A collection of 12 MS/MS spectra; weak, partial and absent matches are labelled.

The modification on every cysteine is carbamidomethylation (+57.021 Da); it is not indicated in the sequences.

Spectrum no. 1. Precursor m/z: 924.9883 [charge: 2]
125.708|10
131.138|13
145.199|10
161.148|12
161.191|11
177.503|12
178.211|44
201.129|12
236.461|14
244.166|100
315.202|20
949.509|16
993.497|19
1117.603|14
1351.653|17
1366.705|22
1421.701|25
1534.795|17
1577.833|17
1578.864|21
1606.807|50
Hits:
#1 NSPAIIFIDELDAIAPK + a sodium ion in place of a proton (+21.982 Da) (site open)	40%
Identified fragments: 244.166 [y2+], 315.202 [y3+], 993.497 [b9+], 1366.705 [y12+], 1421.701 [b13+], 1534.795 [b14+]

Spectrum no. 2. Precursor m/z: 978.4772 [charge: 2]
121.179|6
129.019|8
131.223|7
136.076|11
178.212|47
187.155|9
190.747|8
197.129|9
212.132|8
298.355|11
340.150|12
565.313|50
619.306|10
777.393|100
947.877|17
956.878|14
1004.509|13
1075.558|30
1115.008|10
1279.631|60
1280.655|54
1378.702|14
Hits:
#1 ELDGYVGFANLPN(+0.98)QVYR	85%
Intensity explained: 57%
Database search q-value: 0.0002
Identified fragments: 136.076 [Y immonium], 340.150 [b3-H2O+], 565.313 [y4+], 777.393 [y6+], 1004.509 [y8+], 1075.558 [y9+], 1279.631 [y11+], 1378.702 [y12+]

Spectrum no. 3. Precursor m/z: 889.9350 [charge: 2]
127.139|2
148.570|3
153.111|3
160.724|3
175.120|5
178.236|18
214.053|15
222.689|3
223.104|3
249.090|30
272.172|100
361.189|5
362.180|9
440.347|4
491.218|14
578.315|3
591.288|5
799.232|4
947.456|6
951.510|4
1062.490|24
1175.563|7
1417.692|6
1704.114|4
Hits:
#1 TM(+15.99)LELIN(+0.98)QLDGFDPR	99%
Intensity explained: 74%
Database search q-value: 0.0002
Identified fragments: 175.120 [y1+], 249.090 [b2+], 272.172 [y2+], 362.180 [b3+], 491.218 [b4+], 591.288 [y5+], 947.456 [y8+], 1062.490 [y9+], 1175.563 [y10+], 1417.692 [y12+]

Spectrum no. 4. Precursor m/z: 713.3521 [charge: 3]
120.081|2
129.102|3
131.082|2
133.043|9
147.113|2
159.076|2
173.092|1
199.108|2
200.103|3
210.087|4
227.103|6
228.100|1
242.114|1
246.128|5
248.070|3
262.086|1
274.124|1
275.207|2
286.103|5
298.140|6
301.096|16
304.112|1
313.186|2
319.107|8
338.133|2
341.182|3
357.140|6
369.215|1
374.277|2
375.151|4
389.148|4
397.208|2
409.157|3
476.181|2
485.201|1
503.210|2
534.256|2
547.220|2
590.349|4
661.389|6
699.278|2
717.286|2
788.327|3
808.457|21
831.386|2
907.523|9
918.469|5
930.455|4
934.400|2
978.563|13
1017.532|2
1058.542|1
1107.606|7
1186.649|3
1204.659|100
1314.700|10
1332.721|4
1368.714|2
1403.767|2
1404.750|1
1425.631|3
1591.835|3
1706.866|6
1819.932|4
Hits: unknown

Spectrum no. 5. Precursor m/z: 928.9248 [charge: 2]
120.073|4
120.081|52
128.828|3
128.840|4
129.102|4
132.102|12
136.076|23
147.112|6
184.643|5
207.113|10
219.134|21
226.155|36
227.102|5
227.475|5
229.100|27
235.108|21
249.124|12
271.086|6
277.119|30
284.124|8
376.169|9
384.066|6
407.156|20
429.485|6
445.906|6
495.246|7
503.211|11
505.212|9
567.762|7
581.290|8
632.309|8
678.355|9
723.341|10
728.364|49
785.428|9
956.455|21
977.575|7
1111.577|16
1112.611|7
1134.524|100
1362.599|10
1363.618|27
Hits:
#1 YAGDPKPEEFPMFESL	90%
Intensity explained: 73%
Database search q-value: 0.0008
Protein's organism: Trichoplusia ni
Identified fragments: 120.081 [F immonium], 132.102 [y1+], 136.076 [Y immonium], 207.113 [a2+], 219.134 [y2+], 226.155 [internal-PK], 227.102 [internal-PE], 229.100 [internal-PM], 235.108 [b2+], 249.124 [internal-EF-CO], 277.119 [internal-EF], 376.169 [internal-FPM], 407.156 [b4+], 495.246 [y4+], 505.212 [internal-EFPM], 567.762 [b10++], 632.309 [b6+], 723.341 [y6+], 728.364 [internal-PKPEEF], 1134.524 [b10+], 1362.599 [b12+]

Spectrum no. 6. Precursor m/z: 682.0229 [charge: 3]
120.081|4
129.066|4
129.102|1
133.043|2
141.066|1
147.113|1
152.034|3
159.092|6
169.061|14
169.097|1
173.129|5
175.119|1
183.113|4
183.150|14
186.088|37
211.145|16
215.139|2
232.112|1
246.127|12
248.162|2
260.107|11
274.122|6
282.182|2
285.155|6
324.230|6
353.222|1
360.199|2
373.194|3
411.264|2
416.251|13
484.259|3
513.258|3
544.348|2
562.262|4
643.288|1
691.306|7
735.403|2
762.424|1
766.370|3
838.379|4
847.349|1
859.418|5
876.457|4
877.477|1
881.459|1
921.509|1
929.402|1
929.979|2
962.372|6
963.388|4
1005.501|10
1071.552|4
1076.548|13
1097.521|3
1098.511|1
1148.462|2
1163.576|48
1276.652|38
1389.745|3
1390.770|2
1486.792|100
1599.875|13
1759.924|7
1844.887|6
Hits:
#1 GQVCLPIISAENW(+31.99)KPATK	90%
Intensity explained: 82%
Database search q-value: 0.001
Protein's organism: Spodoptera frugiperda
Identified fragments: 129.102 [y1-H2O+], 133.043 [C(cam) immonium], 147.113 [y1+], 159.092 [W immonium], 169.061 [b2-NH3+], 169.097 [internal-PA], 183.150 [internal-LP-CO], 186.088 [b2+], 211.145 [internal-LP], 232.112 [internal-VC-CO], 246.127 [internal-CL-CO], 248.162 [y2+], 260.107 [internal-VC], 274.122 [internal-CL], 285.155 [b3+], 324.230 [internal-LPI], 373.194 [y6-NH3++], 411.264 [internal-PIIS], 416.251 [y4+], 484.259 [internal-CLPI], 544.348 [y5+], 762.424 [y6+], 859.418 [y7-NH3+], 876.457 [y7+], 929.979 [y16++], 1005.501 [y8+], 1076.548 [y9+], 1163.576 [y10+], 1276.652 [y11+], 1389.745 [y12+], 1486.792 [y13+], 1599.875 [y14+], 1759.924 [y15+]

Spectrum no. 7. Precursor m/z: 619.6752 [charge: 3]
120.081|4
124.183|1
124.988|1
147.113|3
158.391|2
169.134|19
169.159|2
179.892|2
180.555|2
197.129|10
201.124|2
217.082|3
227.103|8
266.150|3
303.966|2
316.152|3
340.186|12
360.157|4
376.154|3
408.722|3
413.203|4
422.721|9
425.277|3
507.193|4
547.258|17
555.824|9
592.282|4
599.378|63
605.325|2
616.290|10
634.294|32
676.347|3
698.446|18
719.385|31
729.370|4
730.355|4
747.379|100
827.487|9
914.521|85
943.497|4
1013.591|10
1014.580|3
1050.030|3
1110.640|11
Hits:
#1 QRFN(+0.98)SLPVSEVPELLK	90%
#2 Q(+0.98)RFNSLPVSEVPELLK	5%
Positional isomers that this scan does not fully resolve.
Intensity explained: 91%
Identified fragments (first sequence): 120.081 [F immonium], 147.113 [y1+], 169.134 [internal-PV-CO], 197.129 [internal-PV], 201.124 [internal-SL], 217.082 [internal-SE], 227.103 [internal-PE], 316.152 [internal-N(+0.98)SL], 340.186 [internal-PEL], 413.203 [internal-N(+0.98)SLP], 422.721 [b7++], 547.258 [b4+], 555.824 [y10++], 599.378 [y5+], 616.290 [b5-H2O+], 634.294 [b5+], 698.446 [y6+], 719.385 [a6+], 729.370 [b6-H2O+], 730.355 [b6-NH3+], 747.379 [b6+], 827.487 [y7+], 914.521 [y8+], 943.497 [b8+], 1013.591 [y9+], 1110.640 [y10+]

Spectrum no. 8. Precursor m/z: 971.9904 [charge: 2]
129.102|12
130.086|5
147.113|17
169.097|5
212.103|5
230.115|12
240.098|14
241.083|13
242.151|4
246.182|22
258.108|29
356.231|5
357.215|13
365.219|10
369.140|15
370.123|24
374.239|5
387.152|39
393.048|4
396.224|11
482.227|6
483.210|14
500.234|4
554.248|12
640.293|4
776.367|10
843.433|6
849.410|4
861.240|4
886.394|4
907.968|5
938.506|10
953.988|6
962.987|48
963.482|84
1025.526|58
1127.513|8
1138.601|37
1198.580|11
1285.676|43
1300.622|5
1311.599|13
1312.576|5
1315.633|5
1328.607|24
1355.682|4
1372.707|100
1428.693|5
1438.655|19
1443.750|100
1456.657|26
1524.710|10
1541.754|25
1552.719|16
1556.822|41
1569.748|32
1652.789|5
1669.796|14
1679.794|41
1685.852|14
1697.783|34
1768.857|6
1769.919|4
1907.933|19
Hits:
#1 QEELASFISTAEQLQVK with a sodium ion in place of a proton (+21.982 Da); the site is not settled	90%
Identified fragments: 129.102 [y1-H2O+], 130.086 [y1-NH3+], 147.113 [y1+], 230.115 [a2+], 240.098 [b2-H2O+], 241.083 [b2-NH3+], 242.151 [internal-QL], 246.182 [y2+], 258.108 [b2+], 356.231 [y3-H2O+], 357.215 [y3-NH3+], 369.140 [b3-H2O+], 370.123 [b3-NH3+], 374.239 [y3+], 387.152 [b3+], 482.227 [b4-H2O+], 483.210 [b4-NH3+], 500.234 [b4+], 554.248 [b5-NH3+], 640.293 [b6-H2O+], 843.433 [y15++], 907.968 [y16++], 938.506 [y8+], 962.987 [parent-H2O++], 963.482 [parent-NH3++], 1025.526 [y9+], 1138.601 [y10+], 1285.676 [y11+], 1328.607 [b12+], 1355.682 [y12-NH3+], 1372.707 [y12+], 1438.655 [b13-H2O+], 1443.750 [y13+], 1456.657 [b13+], 1541.754 [a14+], 1552.719 [b14-NH3+], 1556.822 [y14+], 1569.748 [b14+], 1669.796 [a15+], 1679.794 [b15-H2O+], 1685.852 [y15+], 1697.783 [b15+]

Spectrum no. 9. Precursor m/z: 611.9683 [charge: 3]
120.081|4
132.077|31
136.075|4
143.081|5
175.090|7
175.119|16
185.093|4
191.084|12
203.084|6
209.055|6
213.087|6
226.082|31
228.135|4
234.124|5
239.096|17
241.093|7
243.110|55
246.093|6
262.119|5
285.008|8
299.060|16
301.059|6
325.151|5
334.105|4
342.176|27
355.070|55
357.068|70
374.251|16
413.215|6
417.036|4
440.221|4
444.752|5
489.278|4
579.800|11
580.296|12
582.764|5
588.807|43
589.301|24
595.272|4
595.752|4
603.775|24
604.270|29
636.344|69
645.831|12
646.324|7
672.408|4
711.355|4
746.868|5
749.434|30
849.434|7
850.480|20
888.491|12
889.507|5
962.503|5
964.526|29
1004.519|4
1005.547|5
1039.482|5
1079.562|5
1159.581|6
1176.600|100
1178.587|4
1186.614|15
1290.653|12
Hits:
#1 NQVAMNPN(+0.98)NTIFDAKR	90%
#2 NQVAMNPNN(+0.98)TIFDAKR	5%
Positional isomers that this scan does not fully resolve.
Intensity explained: 56%
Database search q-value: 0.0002
Identified fragments (first sequence): 120.081 [F immonium], 175.090 [internal-AM-CO], 175.119 [y1+], 185.093 [internal-PN(+0.98)-CO], 203.084 [internal-AM], 213.087 [internal-PN(+0.98)], 226.082 [b2-NH3+], 228.135 [internal-QV], 243.110 [b2+], 246.093 [internal-MN], 325.151 [b3-NH3+], 342.176 [b3+], 374.251 [y3+], 413.215 [b4+], 489.278 [y4+], 579.800 [y10-H2O++], 580.296 [y10-NH3++], 588.807 [y10++], 636.344 [y5+], 645.831 [y11++], 711.355 [y12++], 746.868 [y13++], 749.434 [y6+], 850.480 [y7+], 964.526 [y8+], 1079.562 [y9+], 1159.581 [y10-NH3+], 1176.600 [y10+], 1290.653 [y11+]

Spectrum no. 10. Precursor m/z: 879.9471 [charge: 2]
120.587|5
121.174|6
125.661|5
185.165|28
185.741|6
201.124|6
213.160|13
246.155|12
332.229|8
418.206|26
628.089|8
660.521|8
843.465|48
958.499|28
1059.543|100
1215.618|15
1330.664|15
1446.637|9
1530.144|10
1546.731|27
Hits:
#1 LVTDN(+0.98)GVTDGGVLVNER	90%
Intensity explained: 80%
Protein's organism: Trichoplusia ni
Identified fragments: 185.165 [a2+], 201.124 [internal-VT], 213.160 [b2+], 418.206 [y3+], 843.465 [y8+], 958.499 [y9+], 1059.543 [y10+], 1215.618 [y12+], 1330.664 [y13+], 1546.731 [y15+]

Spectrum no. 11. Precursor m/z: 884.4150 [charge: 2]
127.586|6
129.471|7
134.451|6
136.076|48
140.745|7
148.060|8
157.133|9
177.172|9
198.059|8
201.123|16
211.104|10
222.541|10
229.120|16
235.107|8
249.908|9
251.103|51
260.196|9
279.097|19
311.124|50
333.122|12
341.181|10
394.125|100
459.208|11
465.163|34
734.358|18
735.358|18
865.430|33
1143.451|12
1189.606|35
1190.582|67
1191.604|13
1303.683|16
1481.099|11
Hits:
#1 DYDAIN(+0.98)DILSEEELK	70%
Identified fragments: 136.076 [Y immonium], 201.123 [internal-LS], 229.120 [internal-IN(+0.98)], 251.103 [a2+], 260.196 [y2+], 279.097 [b2+], 394.125 [b3+], 459.208 [internal-LSEE], 465.163 [b4+], 734.358 [y6+], 1190.582 [y10+]

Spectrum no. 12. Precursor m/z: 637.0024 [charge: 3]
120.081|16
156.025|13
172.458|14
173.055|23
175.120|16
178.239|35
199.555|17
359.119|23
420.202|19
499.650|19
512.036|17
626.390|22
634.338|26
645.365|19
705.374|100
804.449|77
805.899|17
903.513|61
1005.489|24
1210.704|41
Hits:
#1 DGADLEPPPIVVATINMR via the M+1 peak	99%
Intensity explained: 72%
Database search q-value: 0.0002
Protein's organism: Trichoplusia ni
Identified fragments: 173.055 [b2+], 175.120 [y1+], 359.119 [b4+], 420.202 [y3+], 634.338 [y5+], 645.365 [y12-H2O++], 705.374 [y6+], 804.449 [y7+], 903.513 [y8+], 1005.489 [b10+], 1210.704 [y11+]

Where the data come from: Species listed for the study: Spodoptera frugiperda and Trichoplusia ni. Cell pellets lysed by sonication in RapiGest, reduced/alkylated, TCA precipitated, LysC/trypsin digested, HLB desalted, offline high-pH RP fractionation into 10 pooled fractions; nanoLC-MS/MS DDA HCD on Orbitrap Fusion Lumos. Digestion: trypsin. The peak lists were processed by MaxQuant, which moves fragments of known charge to their 1+ m/z.